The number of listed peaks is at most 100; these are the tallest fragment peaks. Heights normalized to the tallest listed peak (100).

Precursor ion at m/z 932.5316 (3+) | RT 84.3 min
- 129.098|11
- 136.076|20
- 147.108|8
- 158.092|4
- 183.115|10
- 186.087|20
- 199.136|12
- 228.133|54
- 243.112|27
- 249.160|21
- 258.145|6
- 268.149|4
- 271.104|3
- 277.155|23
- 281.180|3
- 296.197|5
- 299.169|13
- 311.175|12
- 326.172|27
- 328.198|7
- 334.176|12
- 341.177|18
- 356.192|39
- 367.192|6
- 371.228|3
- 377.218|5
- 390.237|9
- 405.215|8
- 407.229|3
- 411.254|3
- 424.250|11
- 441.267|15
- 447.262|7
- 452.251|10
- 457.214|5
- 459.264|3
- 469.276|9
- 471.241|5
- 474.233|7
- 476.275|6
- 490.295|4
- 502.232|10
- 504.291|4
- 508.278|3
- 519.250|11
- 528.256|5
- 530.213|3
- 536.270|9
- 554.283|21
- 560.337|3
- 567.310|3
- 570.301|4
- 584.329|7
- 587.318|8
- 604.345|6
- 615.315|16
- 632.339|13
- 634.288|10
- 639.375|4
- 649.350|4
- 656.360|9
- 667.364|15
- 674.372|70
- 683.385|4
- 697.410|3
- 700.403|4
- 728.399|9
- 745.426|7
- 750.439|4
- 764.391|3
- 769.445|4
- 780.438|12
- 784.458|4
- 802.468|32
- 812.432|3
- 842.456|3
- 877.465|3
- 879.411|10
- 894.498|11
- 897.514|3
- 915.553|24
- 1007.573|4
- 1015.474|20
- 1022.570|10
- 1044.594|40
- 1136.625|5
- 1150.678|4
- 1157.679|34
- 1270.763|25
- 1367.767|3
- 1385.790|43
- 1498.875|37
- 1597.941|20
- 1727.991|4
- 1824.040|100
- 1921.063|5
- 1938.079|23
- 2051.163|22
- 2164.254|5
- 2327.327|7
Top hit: INAGLYILNPEVIDLIELKPTSIEK (99%)
Backbone bonds with an ion: 18 of 24; Observed mass: 2794.573 Da
Annotated peaks:
476.275  y4
674.372  y6
802.468  y7
915.553  y8
1044.594  y9
1157.679  y10
1270.763  y11
1385.790  y12
1498.875  y13
1597.941  y14
1824.040  y16
1938.079  y17
2051.163  y18
2164.254  y19
2327.327  y20
228.133  b2
299.169  b3
356.192  b4
469.276  b5
632.339  b6
745.426  b7
258.145  y2-H2O
371.228  y3-H2O
656.360  y6-H2O
784.458  y7-H2O
1367.767  y12-H2O
1921.063  y17-NH3
452.251  b5-NH3
615.315  b6-NH3
728.399  b7-NH3
328.198  a4
604.345  a6
158.092  internal-NA-CO
186.087  internal-NA
249.160  internal-LY-CO
277.155  internal-LY
326.172  internal-PEV
334.176  internal-GLY
390.237  internal-LYI
405.215  internal-AGLY
447.262  internal-GLYI
554.283  internal-PEVID
667.364  internal-PEVIDL
136.076  Imm-Y

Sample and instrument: Enzyme used for proteolysis: trypsin.